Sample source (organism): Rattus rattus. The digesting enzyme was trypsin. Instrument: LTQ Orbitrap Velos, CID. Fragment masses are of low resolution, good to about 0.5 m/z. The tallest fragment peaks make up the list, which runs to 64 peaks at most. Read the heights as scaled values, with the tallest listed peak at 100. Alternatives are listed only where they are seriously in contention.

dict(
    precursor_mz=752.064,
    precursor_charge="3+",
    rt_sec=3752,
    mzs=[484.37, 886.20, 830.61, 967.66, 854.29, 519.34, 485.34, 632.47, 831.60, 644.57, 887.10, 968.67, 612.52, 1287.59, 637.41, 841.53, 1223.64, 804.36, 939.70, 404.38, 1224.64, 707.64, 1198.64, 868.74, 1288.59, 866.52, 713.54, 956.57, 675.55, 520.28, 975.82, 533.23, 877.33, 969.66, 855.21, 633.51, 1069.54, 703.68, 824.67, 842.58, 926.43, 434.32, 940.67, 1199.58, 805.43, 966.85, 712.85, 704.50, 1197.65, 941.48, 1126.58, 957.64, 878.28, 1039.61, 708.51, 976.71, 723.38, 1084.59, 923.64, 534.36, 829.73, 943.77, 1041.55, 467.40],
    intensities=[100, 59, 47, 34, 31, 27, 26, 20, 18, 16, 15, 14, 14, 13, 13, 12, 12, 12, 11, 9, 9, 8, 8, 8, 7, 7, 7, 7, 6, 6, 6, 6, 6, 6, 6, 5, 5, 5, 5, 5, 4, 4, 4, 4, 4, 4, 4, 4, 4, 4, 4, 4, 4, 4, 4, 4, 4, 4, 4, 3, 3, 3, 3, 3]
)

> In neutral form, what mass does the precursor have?
Neutral mass: 2253.170 Da; formula: (m/z − 1.00728) × 3.

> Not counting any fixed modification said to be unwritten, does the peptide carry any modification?
Yep: an iTRAQ 8-plex tag on the N-terminus and oxidation on M9.

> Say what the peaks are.
| m/z | ion |
|---|---|
| 484.37 | y(4) |
| 841.53 | y(7) +QND |
| 956.57 | y(8) +D |
| 1287.59 | y(11) +PSM[Oxidation] |
| 644.57 | y(11)^2+ |
| 712.85 | y(12)^2+ +H |
| 868.74 | y(15)^2+ +LVV |
| 404.38 | b(1) +[iTRAQ8plex]-V |
| 519.34 | b(2) +D |
| 632.47 | b(3) +L |
| 830.61 | b(5) +VV |
| 967.66 | b(6) +H |
| 707.64 | b(10)^2+ |
| 886.20 | b(13)^2+ +QND |
| 467.40 | y(4)-NH3 |
| 939.70 | a(6) |
| 485.34 | y(4) 13C |
| 520.28 | b(2) 13C |
| 633.51 | b(3) 13C |
| 831.60 | b(5) 13C |
| 842.58 | y(7) 13C |
| 957.64 | y(8) 13C |
| 968.67 | b(6) 13C |
| 1288.59 | y(11) 13C |

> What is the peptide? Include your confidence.
[iTRAQ8plex]-VDLVVHPSM[Oxidation]DQNDPLVR
ID confidence: 99%